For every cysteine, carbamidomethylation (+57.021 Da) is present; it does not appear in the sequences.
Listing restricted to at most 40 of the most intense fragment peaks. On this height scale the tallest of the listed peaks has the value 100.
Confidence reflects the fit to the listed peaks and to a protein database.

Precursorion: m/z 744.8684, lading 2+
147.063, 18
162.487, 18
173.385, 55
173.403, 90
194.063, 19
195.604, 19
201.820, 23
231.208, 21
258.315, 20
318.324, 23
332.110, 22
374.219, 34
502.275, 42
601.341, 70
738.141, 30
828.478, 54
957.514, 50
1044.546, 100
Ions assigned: y3 +AQR 374.22 | y4 +Q 502.28 | y5 +V 601.34 | y7 +QV 828.48 | y8 +E 957.51 | y9 +S 1044.55 | b3 +ESD 332.11
Sequence: ESDLSEQVVQAQR
Certainty: 0.99
Chemical formula: C60H101N19O25; Matched intensity: 53%; Bond coverage: 7 of 12; Protein: Glutamate synthase [NADPH] small chain (gltB2, A0A0D8FW44); Position in protein: 34-46; Species: Ferrimicrobium acidiphilum; Residues the ladder does not order: E1-D3, Q7-V8, A11-R13

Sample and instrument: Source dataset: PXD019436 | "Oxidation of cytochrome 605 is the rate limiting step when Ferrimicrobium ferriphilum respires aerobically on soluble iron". Taxon: Ferrimicrobium acidiphilum DSM 19497. Sample details: run type: fraction series; strain: DSM 19497; material: cells; fraction: basic reverse phase fraction 03. The peptides come from proteins digested with trypsin. Instrument = Orbitrap Fusion; fragmentation = HCD.